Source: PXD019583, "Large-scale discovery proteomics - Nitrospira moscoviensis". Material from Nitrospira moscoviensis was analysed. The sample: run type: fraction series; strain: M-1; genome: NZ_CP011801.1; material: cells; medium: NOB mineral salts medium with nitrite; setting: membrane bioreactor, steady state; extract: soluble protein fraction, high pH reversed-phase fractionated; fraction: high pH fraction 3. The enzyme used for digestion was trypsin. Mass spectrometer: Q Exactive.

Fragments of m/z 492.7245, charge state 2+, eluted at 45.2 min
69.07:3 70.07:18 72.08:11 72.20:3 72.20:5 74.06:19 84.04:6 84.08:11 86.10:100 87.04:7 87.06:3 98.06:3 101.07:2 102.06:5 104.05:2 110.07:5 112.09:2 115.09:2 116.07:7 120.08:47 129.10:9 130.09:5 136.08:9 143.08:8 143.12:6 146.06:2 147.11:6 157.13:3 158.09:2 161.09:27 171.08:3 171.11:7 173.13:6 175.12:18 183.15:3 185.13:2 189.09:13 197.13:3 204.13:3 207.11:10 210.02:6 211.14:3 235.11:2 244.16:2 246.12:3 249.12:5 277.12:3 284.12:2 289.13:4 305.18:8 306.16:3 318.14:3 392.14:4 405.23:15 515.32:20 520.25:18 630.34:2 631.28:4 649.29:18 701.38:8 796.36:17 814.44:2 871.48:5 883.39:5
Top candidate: TSFEDVMR
ID confidence: confident, 99%
Alternatives: nothing close
Modifications: none | Precursor error: -3.8 ppm | Cleavages seen: 7 of 7 | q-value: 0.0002 | From protein: tRNA-splicing ligase RtcB (rtcB, A0A0K2GFB1) | Location: 146-153 | Measured neutral mass: 983.434 Da | Residues whose order the peaks leave open: none
Matched peaks: [(120.08, "immonium F"), (161.09, "a2"), (74.06, "a1"), (175.12, "y1"), (520.25, "y4"), (649.29, "y5"), (796.36, "y6"), (405.23, "y3"), (189.09, "b2"), (72.08, "immonium V"), (207.11, "int SF-28"), (84.04, "immonium E-18"), (249.12, "int FE-28"), (883.39, "y7"), (102.06, "immonium E"), (289.13, "y2-17"), (631.28, "y5-18"), (392.14, "int FED"), (171.08, "b2-18"), (277.12, "int FE"), (306.16, "y2"), (318.14, "b3-18"), (235.11, "int SF"), (104.05, "immonium M"), (112.09, "immonium R-17"), (158.09, "y1-17")]
Probable second peptide in the scan: LGIADPISAK/2 at m/z 492.79, with y1 147.11, b2 171.11, y3 305.18, y5 515.32, y6 630.34, y7 701.38, y9 871.48